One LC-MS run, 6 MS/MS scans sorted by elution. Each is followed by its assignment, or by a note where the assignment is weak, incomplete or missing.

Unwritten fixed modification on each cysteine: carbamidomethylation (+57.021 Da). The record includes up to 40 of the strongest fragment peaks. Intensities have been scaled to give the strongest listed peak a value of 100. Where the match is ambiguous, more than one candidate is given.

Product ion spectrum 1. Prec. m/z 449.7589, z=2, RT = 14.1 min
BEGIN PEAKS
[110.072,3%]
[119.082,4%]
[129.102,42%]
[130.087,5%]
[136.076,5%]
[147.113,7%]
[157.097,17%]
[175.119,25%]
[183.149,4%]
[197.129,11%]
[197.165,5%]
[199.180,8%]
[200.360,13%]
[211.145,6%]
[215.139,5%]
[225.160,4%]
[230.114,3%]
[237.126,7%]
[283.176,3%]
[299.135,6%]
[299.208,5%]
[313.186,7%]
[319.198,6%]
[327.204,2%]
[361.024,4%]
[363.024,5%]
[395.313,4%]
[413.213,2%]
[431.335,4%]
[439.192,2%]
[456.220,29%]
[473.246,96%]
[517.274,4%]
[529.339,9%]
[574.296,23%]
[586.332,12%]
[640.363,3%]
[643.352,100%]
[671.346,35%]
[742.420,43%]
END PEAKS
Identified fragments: nothing assigned
Suggested sequence: unidentified

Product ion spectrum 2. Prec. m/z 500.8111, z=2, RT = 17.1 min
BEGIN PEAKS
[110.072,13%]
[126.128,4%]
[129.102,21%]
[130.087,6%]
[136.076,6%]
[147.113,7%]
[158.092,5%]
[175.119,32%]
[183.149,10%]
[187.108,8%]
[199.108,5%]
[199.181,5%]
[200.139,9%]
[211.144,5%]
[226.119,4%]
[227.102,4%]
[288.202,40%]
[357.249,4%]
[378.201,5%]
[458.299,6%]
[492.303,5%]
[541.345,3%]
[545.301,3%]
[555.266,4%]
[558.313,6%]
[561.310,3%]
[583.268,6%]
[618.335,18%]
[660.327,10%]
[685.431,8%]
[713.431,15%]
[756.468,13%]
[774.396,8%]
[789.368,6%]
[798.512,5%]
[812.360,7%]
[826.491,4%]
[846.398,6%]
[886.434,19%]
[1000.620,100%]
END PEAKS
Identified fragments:
158.092  y1-NH3
175.119  y1
288.202  y2
492.303  p-NH3(2+)
545.301  y4
713.431  b6
798.512  a7
826.491  b7
Suggested sequence: KLTLQELR (confidence 0.30)

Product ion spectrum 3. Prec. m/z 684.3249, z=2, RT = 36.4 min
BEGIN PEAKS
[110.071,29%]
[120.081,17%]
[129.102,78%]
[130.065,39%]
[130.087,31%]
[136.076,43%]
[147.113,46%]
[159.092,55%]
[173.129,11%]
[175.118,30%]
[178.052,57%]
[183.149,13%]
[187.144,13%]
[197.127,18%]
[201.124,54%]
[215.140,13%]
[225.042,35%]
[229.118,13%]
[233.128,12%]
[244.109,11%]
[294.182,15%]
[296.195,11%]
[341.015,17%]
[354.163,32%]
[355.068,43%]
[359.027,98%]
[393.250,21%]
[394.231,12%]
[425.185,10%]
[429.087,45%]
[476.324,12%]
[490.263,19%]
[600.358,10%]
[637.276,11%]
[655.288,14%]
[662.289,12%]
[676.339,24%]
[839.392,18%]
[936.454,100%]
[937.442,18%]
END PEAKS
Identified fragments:
129.102  y1-H2O
130.087  y1-NH3
136.076  immonium Y
147.113  y1
159.092  immonium W
201.124  y2-NH3
244.109  b2
490.263  y5
662.289  internal PYWSQ
676.339  y6
839.392  y7
936.454  y8
Suggested sequence: WGSTPYWSQGAK (confidence 0.85)
Mods: none; Matched intensity: 42%; Cleavages seen: 6 of 11; Source protein: Cationic amino acid transporter 2 isoform X2 (LOC410272, A0A7M7GZ37); Protein positions: 57-68; Order not fixed by the main ion series: W1-G2, S3-T4, S8-A11

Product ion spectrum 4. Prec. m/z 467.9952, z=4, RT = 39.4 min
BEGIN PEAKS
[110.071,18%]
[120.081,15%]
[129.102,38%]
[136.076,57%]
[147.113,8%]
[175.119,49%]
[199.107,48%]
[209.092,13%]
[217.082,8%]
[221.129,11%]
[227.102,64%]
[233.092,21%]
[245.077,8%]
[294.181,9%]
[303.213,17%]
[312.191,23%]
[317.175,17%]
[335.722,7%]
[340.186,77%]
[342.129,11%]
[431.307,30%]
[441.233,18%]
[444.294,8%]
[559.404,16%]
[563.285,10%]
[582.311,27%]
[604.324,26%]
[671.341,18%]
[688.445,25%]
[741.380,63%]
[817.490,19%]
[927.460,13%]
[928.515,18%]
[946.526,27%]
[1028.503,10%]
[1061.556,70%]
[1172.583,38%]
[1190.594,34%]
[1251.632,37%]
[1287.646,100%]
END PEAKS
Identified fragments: nothing assigned
Suggested sequence: no reliable match

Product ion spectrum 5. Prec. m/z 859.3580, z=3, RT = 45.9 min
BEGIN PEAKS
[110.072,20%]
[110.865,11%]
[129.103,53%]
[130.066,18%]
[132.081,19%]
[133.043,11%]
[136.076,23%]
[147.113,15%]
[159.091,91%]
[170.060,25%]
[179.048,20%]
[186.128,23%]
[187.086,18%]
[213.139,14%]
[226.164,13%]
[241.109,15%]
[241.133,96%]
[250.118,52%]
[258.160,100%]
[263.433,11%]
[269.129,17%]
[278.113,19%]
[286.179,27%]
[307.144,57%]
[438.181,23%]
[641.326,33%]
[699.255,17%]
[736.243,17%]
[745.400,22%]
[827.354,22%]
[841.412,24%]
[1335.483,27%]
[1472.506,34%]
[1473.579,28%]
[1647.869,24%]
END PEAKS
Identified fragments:
110.072  immonium H
129.103  y1-H2O
133.043  immonium C(cam)
136.076  immonium Y
147.113  y1
159.091  immonium W
258.160  a2
307.144  y2
438.181  y3
699.255  y5
1335.483  y10
Suggested sequence: WVEALNNNYHSQCFNCTMCK (confidence 0.90)
Mods: only the fixed ones; Matched intensity: 42%; Cleavages seen: 5 of 19; Source protein: Titin isoform X1 (LOC410204, A0A7M7MPJ3); Protein positions: 1888-1907; Order not fixed by the main ion series: W1-H10, S11-N15, C16-T17

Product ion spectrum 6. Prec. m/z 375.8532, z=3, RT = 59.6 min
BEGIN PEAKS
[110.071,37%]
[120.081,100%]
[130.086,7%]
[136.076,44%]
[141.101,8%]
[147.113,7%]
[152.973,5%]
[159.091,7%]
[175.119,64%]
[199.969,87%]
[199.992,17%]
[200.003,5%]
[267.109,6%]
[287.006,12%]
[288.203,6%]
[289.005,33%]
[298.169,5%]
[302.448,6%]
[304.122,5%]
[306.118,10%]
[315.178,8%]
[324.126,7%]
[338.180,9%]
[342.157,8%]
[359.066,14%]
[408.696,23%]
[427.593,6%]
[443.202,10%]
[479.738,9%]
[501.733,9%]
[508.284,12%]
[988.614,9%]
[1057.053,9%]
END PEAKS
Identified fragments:
110.071  immonium H
120.081  immonium F
136.076  immonium Y
175.119  y1
267.109  b2
306.118  b3-H2O
324.126  b3
338.180  y2
508.284  y4
Suggested sequence: HEGFFGLYR (confidence 0.65)

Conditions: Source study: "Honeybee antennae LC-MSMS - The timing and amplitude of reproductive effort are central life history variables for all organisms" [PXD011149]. Derived from Apis mellifera. Protease for the digest: trypsin. Instrument: Q Exactive.